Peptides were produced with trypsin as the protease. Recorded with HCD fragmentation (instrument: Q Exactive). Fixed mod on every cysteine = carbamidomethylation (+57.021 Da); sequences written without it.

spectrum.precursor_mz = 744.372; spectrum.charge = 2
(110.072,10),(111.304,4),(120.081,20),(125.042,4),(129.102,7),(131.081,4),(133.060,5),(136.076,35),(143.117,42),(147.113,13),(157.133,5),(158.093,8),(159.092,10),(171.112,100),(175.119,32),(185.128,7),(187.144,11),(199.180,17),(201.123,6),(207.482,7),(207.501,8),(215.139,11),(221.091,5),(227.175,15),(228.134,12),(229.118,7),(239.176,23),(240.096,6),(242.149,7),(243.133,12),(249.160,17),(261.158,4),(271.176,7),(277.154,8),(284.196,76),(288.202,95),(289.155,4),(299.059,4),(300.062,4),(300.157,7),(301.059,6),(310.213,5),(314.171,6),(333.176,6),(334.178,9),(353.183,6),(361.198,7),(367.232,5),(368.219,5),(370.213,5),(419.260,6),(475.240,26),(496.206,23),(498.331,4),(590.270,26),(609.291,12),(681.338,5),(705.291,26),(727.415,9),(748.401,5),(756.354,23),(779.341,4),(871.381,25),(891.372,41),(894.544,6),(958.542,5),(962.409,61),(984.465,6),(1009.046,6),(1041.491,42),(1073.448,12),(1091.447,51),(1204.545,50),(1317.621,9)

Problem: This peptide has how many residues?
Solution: 12 amino acid residues.

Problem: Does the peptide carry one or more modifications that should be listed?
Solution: None to report.

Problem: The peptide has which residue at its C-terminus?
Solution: Arginine, R.

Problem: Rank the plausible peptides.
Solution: GLLLEAWDDNWR - 99%

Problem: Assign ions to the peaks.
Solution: y1 +R 175.119; y2 +W 361.198; y3 +N 475.240; y4 +D 590.270; y5 +D 705.291; y6 +W 891.372; y7 +A 962.409; y8 +E 1091.447; y9 +L 1204.545; y10 +L 1317.621; b2 +GL 171.112; b3 +L 284.196; y1-NH3 158.093; y8-H2O 1073.448; a2 143.117; internal LL-CO 199.180; internal LE-CO 215.139; internal LL 227.175; internal LE 243.133; internal LEA 314.171; immonium W 159.092

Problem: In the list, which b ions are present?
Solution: b2 and b3.

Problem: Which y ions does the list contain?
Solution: y1, y2, y3, y4, y5, y6, y7, y8, y9 and y10.